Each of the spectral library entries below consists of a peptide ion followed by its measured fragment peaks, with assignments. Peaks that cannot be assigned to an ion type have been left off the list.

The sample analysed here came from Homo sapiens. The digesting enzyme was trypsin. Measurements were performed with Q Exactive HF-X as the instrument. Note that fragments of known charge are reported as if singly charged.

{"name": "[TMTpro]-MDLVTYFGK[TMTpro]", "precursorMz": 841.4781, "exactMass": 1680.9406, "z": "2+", "mz": [120.081, 136.076, 305.214, 408.260, 436.256, 451.320, 508.342, 551.283, 566.347, 636.372, 655.412, 664.366, 735.441, 763.437, 818.476, 846.471, 864.483, 919.523, 999.549, 1009.536, 1018.590, 1027.546, 1174.609], "rel": [32, 25, 71, 11, 15, 100, 43, 79, 11, 12, 30, 53, 11, 48, 20, 22, 41, 32, 20, 10, 12, 28, 10], "assignment": ["immonium F", "immonium Y", "whole tag", "a1", "b1", "y1", "y2", "b2", "y7 2+", "a3", "y3", "b3", "a4", "b4", "y4", "b5-H2O", "b5", "y5", "a6", "b6-H2O", "y6", "b6", "b7"]}
Confidence: 0.99

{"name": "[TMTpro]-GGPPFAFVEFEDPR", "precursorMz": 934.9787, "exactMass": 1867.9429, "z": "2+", "mz": [112.087, 120.081, 157.109, 158.093, 175.119, 254.162, 255.145, 272.172, 305.214, 342.130, 342.182, 362.236, 370.173, 413.219, 419.258, 560.287, 659.358, 663.311, 732.438, 760.432, 831.469, 950.543, 978.537, 1077.605, 1206.651, 1450.697, 1597.785, 1868.944], "rel": [2, 5, 1, 3, 19, 2, 7, 100, 7, 3, 1, 4, 1, 1, 6, 1, 1, 1, 3, 4, 5, 1, 4, 1, 1, 1, 4, 3], "assignment": ["immonium R-NH3", "immonium F", "y1-H2O", "y1-NH3", "y1", "y2-H2O", "y2-NH3", "y2", "whole tag", "internal-EDP", "internal-PPF", "b1", "y3-NH3", "internal-PPFA", "b2", "internal-PPFAF", "internal-PPFAFV", "y5", "a5", "b5", "b6", "a7", "b7", "b8", "b9", "y12", "b12", "parent"]}
Confidence: 0.99